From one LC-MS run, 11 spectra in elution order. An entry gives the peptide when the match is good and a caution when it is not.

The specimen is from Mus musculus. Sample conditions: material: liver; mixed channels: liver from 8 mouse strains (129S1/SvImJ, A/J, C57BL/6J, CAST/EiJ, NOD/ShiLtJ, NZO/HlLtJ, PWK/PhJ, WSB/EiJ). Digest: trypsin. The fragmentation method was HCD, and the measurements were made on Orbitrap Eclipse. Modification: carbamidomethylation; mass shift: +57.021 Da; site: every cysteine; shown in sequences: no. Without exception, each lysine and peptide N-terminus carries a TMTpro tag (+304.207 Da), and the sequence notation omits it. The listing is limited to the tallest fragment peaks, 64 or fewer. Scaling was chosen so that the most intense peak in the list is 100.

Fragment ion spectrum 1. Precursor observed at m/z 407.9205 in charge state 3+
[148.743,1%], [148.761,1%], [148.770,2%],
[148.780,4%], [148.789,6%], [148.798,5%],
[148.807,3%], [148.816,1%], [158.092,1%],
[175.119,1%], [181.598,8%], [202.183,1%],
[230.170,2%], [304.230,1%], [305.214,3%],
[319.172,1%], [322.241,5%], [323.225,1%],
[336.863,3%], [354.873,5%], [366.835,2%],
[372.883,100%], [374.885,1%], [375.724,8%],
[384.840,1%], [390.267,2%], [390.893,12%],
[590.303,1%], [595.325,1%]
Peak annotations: no ion series assigned
Best candidate: no confident match
Precursor neutral mass: 1220.740 Da

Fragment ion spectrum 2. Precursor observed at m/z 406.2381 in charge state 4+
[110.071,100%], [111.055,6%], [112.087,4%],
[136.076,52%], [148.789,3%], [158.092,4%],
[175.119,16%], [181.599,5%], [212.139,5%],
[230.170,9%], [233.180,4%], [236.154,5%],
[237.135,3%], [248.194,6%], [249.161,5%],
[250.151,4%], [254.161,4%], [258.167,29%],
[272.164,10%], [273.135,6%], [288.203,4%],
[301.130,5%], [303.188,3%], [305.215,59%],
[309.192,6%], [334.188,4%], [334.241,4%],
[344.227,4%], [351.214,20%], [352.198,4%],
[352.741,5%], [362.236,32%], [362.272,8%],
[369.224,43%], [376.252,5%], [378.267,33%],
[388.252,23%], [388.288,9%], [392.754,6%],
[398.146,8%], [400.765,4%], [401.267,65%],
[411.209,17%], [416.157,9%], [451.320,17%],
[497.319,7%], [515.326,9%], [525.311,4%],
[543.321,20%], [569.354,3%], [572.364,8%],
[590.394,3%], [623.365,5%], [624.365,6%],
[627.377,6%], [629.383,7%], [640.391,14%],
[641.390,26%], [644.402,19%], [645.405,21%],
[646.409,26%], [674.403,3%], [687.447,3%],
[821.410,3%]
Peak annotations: 110.07 imm H; 112.09 imm R-17; 136.08 imm Y; 254.16 internal PR; 272.16 b2(2+); 273.14 internal HY-28; 301.13 internal HY; 305.22 cleaved tag; 344.23 y3-17(2+); 351.21 internal PPR; 352.74 y3(2+); 378.27 a1; 392.75 y4-17(2+); 401.27 y4(2+); 411.21 b4(2+); 416.16 internal HYD; 451.32 y1; 515.33 a2; 525.31 b2-18; 543.32 b2; 590.39 y2-17; 687.45 y3-17; 821.41 b4
Best candidate: THYDPPRK
Assignment confidence: 70%
Precursor neutral mass: 1620.923 Da

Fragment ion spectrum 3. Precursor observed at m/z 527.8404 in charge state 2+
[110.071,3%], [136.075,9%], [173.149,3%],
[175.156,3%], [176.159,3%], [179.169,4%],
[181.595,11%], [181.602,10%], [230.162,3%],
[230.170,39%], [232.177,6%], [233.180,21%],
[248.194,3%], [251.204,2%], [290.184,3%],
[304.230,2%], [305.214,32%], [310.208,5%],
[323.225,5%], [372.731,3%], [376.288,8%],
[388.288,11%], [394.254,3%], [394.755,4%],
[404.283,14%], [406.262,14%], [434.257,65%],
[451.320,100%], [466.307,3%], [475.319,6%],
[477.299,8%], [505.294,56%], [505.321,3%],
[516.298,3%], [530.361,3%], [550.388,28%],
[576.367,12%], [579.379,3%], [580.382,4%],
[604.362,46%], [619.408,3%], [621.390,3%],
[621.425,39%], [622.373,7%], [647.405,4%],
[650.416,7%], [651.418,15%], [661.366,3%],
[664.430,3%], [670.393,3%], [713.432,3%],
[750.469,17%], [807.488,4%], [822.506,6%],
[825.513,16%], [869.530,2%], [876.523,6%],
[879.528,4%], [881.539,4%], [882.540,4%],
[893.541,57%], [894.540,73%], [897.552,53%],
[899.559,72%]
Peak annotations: no ion series assigned
Best candidate: unassigned
Precursor neutral mass: 1053.666 Da

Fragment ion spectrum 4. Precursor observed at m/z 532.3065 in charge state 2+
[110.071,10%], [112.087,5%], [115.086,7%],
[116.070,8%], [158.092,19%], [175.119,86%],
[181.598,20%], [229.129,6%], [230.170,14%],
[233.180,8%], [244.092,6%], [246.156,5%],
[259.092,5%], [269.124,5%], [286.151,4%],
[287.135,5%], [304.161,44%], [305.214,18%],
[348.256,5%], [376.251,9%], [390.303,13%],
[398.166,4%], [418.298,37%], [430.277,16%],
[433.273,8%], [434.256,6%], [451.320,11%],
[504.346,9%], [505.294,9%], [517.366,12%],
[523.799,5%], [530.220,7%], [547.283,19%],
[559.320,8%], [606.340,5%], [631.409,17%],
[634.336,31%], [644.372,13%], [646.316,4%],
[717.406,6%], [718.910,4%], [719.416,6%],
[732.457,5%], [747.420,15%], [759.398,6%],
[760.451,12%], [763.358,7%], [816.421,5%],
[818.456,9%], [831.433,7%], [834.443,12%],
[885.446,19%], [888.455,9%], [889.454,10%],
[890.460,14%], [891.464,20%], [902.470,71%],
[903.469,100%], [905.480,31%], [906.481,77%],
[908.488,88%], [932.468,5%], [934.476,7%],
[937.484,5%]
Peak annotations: 112.09 imm R-17; 158.09 y1-17; 175.12 y1; 229.13 y2-17; 246.16 y2; 305.21 cleaved tag; 348.26 a1; 376.25 b1; 430.28 y4; 505.29 b2; 523.80 parent-17(2+); 559.32 y5; 606.34 a3; 634.34 b3; 747.42 b4; 818.46 b5
Best candidate: AEELAAR
Assignment confidence: 60%
Also possible: EAELAAR (prob. 15%)
The evidence is split between these peptides.
Precursor neutral mass: 1062.598 Da

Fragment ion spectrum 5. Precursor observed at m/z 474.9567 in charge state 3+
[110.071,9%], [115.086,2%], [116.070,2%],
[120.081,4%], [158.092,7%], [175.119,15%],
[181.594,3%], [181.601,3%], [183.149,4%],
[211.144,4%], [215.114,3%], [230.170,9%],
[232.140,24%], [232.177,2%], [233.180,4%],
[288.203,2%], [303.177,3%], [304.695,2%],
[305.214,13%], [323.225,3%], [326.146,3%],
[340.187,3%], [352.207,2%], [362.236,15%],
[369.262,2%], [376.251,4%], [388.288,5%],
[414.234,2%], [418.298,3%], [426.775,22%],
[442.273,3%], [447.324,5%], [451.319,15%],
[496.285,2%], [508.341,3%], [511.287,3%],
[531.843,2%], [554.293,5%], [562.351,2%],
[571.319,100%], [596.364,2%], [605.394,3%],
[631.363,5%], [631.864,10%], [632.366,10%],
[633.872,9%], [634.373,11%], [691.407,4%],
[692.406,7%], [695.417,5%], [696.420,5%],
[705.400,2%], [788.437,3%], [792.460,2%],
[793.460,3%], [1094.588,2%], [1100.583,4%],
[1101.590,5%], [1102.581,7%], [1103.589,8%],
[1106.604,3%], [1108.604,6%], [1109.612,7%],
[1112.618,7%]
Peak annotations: 158.09 y1-17; 175.12 y1; 183.15 internal PL-28; 211.14 internal PL; 215.11 y2-17; 232.14 y2; 305.21 cleaved tag; 340.19 internal PLE; 369.26 b1(2+); 426.78 b2(2+); 531.84 b4(2+); 554.29 y5-17; 571.32 y5; 596.36 b5(2+)
Best candidate: KDPLEGR
Assignment confidence: 75%
Precursor neutral mass: 1421.848 Da

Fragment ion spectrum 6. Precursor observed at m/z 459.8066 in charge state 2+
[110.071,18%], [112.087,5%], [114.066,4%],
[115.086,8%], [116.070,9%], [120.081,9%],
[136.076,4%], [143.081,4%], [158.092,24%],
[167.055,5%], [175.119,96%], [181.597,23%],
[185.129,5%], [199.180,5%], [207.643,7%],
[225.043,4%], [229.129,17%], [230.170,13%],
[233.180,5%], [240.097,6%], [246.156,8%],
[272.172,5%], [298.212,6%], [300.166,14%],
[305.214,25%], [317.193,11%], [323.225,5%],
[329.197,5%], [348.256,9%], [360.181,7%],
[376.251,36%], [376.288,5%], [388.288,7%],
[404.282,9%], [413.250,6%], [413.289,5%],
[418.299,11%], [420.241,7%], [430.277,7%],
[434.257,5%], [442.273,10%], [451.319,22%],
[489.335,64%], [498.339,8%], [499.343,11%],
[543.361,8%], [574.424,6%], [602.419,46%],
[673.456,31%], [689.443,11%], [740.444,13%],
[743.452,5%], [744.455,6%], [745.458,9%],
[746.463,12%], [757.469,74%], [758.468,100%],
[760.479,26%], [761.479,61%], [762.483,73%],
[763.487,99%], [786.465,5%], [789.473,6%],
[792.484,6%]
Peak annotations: no ion series assigned
Best candidate: not identified
Precursor neutral mass: 917.599 Da

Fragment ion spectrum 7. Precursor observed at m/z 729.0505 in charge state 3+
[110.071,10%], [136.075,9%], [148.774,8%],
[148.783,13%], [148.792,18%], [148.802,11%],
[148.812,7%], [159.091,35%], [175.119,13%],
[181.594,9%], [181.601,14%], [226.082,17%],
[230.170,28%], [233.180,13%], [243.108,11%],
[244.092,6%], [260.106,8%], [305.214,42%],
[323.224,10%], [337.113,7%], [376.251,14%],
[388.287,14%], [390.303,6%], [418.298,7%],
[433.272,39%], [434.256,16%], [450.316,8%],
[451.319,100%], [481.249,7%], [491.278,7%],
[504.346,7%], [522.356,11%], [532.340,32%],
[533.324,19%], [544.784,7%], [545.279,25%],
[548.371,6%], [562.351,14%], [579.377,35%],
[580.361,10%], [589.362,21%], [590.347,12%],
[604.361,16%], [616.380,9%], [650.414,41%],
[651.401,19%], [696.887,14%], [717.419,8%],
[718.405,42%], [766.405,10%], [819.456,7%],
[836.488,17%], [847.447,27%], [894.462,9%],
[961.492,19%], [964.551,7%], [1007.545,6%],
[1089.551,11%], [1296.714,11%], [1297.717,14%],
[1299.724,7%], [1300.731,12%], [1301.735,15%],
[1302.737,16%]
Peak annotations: 159.09 imm W; 305.21 cleaved tag; 451.32 y1; 491.28 b2; 504.35 y2-18; 522.36 y2; 604.36 b3; 651.40 y3; 819.46 y5-17
Best candidate: GELWDSGATQGQEAK
Assignment confidence: 90%
Calculated mass: 2184.1308 Da
Mass error: -0.5 ppm
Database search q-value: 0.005
Protein match: WASH complex subunit 2 (Washc2, Q6PGL7)
Taxon: Mus musculus
Precursor neutral mass: 2184.130 Da

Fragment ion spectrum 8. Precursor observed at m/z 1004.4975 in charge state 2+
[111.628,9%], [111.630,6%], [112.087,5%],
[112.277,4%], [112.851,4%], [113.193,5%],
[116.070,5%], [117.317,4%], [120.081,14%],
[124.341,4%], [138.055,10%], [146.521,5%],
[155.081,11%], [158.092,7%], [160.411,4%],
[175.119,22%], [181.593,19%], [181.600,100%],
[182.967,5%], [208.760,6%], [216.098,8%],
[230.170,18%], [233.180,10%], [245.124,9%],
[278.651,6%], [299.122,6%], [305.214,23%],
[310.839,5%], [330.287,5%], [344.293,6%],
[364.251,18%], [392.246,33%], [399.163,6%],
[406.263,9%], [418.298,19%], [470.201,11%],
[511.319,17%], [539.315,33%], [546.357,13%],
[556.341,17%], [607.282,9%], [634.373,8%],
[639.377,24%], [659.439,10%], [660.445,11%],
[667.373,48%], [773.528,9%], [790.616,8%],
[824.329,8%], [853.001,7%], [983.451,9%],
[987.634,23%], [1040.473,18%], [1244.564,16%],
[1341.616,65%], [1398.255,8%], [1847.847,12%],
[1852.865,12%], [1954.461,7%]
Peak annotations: no ion series assigned
Best candidate: not identified
Precursor neutral mass: 2006.980 Da

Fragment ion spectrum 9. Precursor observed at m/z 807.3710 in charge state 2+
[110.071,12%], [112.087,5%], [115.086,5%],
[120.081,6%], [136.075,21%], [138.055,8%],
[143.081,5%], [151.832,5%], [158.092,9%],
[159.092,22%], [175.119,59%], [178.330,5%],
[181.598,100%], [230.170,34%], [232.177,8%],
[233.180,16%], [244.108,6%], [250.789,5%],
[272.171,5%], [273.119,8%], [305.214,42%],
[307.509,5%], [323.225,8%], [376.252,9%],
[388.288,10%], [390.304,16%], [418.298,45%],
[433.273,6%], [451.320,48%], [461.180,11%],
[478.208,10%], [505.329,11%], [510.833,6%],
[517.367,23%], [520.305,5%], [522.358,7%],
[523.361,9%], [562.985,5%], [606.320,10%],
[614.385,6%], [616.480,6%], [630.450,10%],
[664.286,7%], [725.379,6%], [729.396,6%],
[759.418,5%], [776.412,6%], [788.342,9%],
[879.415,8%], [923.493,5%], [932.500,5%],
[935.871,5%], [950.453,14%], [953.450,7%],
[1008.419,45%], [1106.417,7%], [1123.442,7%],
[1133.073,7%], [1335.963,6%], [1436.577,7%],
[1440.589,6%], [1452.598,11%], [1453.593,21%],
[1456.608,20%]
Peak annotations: 112.09 imm R-17; 158.09 y1-17; 159.09 imm W; 175.12 y1; 273.12 y2-17; 305.21 cleaved tag; 461.18 y4-17; 478.21 y4; 606.32 b2; 664.29 y5; 788.34 y7-18; 879.42 b5; 950.45 b6; 1008.42 y9; 1106.42 y10-17; 1123.44 y10
Best candidate: WDSDAAWGMDR
Assignment confidence: 90%
Calculated mass: 1612.7265 Da
Mass error: +0.6 ppm
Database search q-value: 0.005
Protein match: ADP-ribosylation factor GTPase-activating protein 2 (Arfgap2, Q99K28)
Taxon: Mus musculus
Precursor neutral mass: 1612.727 Da

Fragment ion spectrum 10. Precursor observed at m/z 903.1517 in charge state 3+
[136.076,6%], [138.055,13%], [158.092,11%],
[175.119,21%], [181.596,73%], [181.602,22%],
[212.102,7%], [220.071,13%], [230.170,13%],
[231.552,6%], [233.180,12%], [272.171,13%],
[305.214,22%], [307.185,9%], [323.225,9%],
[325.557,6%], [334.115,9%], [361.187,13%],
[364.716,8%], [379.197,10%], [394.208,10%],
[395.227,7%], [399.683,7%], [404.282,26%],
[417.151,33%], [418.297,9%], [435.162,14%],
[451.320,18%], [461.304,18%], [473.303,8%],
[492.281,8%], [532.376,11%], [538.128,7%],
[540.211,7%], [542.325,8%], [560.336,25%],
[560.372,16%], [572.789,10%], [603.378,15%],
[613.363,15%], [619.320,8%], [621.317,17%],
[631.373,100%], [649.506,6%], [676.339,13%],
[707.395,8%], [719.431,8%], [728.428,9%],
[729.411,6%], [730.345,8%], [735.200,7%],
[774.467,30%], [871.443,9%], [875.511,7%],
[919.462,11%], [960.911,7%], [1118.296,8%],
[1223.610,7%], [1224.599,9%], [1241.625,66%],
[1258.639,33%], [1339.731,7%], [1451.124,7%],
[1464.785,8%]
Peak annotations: no ion series assigned
Best candidate: no reliable match
Precursor neutral mass: 2706.433 Da

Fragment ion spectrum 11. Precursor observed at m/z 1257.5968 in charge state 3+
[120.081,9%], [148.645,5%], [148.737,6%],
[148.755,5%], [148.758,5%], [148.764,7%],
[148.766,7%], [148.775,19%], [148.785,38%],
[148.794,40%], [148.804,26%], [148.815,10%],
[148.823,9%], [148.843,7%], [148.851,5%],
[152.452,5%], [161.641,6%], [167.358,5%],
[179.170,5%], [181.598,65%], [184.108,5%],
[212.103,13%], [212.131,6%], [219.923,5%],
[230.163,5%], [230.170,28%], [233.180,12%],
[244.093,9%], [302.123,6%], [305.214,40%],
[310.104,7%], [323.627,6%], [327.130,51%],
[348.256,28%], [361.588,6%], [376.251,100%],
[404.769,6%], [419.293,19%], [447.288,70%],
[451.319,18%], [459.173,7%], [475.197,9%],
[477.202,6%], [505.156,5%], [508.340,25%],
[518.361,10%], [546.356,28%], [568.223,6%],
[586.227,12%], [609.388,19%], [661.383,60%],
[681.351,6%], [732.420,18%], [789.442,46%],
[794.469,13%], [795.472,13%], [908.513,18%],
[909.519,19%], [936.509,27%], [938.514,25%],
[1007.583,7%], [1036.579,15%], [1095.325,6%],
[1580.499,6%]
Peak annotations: no ion series assigned
Best candidate: no confident match
Precursor neutral mass: 3769.769 Da
Seems to contain ions of: AAVDAGFVPNDMQVGQTGK, 2+, precursor 1257.17. Ions: 447.29 b2; 451.32 y1; 508.34 y2; 546.36 b3; 609.39 y3; 661.38 b4; 732.42 b5; 789.44 b6; 794.47 y5; 936.51 b7